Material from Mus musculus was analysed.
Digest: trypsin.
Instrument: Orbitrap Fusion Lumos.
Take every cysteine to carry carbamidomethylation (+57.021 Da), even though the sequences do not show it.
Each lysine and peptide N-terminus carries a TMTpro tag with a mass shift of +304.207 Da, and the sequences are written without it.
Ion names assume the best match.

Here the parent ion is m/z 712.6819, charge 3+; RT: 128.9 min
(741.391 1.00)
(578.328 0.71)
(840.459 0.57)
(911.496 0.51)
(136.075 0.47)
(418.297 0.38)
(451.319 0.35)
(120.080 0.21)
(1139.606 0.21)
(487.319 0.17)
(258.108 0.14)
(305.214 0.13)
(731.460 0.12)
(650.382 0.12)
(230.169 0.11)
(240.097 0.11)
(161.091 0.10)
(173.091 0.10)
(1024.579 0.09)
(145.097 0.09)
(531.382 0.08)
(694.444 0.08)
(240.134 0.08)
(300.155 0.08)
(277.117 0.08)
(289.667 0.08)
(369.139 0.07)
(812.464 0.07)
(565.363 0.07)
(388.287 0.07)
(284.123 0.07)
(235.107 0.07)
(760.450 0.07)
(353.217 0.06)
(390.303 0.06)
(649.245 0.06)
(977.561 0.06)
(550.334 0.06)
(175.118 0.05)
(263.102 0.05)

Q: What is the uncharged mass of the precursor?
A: Multiplying (m/z − 1.00728) by 3 gives a neutral mass of 2135.024 Da.

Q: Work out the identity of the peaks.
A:
| m/z | ion |
|---|---|
| 161.091 | y2 |
| 418.297 | b1 |
| 578.328 | b2 |
| 741.391 | b3 |
| 840.459 | b4 |
| 911.496 | b5 |
| 1024.579 | b6 |
| 1139.606 | b7 |
| 390.303 | a1 |
| 550.334 | a2 |
| 812.464 | a4 |
| 145.097 | AT-CO internal |
| 173.091 | AT internal |
| 235.107 | DF-CO internal |
| 240.097 | EQ-H2O internal |
| 258.108 | EQ internal |
| 263.102 | DF internal |
| 277.117 | FE internal |
| 300.155 | ALD internal |
| 120.080 | immonium F |
| 136.075 | immonium Y |
| 305.214 | cleaved tag |

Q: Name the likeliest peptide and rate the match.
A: LCYVALDFEQEMATAA, confident

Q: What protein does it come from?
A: Actin, cytoplasmic 2 (Actg1, P63260), residues 216 to 231 (shared; other genes: 1).

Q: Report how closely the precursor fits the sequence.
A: The error is 0.0 ppm relative to the theoretical m/z of 712.6819.

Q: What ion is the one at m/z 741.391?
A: The m/z 741.391 peak is b3, meaning the first 3 residues (LCY), charge 1+.